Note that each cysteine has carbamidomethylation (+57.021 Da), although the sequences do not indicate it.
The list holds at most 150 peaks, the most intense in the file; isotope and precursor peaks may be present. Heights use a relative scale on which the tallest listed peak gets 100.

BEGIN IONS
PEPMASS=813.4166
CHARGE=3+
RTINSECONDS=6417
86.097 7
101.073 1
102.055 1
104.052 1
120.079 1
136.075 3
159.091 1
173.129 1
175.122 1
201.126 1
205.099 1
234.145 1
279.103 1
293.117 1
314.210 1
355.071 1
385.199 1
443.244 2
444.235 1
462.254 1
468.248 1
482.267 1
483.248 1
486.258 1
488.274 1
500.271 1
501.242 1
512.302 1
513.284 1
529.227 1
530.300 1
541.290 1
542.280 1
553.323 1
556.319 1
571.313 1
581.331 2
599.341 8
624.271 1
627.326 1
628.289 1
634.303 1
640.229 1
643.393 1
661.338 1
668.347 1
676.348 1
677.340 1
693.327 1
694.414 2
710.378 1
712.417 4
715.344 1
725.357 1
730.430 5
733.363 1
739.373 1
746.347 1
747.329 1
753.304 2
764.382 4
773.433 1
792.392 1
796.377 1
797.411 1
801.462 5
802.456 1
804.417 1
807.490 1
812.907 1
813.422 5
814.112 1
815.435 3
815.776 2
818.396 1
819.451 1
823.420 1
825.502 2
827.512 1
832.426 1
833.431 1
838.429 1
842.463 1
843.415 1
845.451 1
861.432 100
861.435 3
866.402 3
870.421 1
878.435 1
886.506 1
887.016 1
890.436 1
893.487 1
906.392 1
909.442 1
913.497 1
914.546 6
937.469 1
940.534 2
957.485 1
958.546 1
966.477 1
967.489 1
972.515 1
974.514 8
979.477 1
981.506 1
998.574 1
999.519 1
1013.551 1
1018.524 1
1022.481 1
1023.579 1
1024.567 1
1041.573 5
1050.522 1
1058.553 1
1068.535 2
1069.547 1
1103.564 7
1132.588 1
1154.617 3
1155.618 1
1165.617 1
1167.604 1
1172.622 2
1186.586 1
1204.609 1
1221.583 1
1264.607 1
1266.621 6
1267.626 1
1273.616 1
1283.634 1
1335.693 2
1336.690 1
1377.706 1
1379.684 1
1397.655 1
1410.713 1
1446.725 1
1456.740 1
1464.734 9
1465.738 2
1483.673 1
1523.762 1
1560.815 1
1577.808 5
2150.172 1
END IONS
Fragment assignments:
mz,ion
861.432,y8
1464.734,b13
974.514,y9
599.341,b6
1103.564,y10
86.097,imm L/I
1266.621,y11
1041.573,b10
813.422,precursor³⁺
1577.808,b14
764.382,y7
712.417,b7
1154.617,b11-H2O
136.075,imm Y
694.414,b7-H2O
825.502,b8
940.534,b9
1172.622,b11
581.331,b6-H2O
443.244,b4
1465.738,b13+i
1335.693,b12
1023.579,b10-H2O
1446.725,b13-H2O
843.415,y8-H2O
201.126,b2
1167.604,y21-NH3²⁺
1267.626,y11+i
500.271,b5
677.340,y6
173.129,a2
529.227,internal PSQSE
234.145,y2
957.485,y9-NH3
807.490,b8-H2O
314.210,b3
1397.655,y12
1155.618,b11-H2O+i
104.052,imm M
462.254,y4
102.055,imm E
482.267,b5-H2O
1336.690,b12+i
Likeliest peptide: SILEGVLLDTMYEIPSQSEVSK
Est. probability: 0.99
Modifications: none
Molecular formula: C107H176N24O38S
Calculated mass: 2437.2298 Da
Precursor mass error: -0.8 ppm
Intensity explained: 66%
Cleavages seen: 17 of 21
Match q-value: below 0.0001
Taxon: Pseudomonas fluorescens
Residues whose order the peaks leave open: S1-I2, Q17-S18, E19-V20, S21-K22

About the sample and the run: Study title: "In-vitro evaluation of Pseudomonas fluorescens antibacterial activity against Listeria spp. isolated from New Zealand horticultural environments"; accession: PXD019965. Source species: Pseudomonas fluorescens. Sample details: material: cells; medium: BHI broth; time: 24 h growth; extract: whole-cell lysate, tryptic digest. The sample was digested using trypsin. Instrument of acquisition: TripleTOF 6600.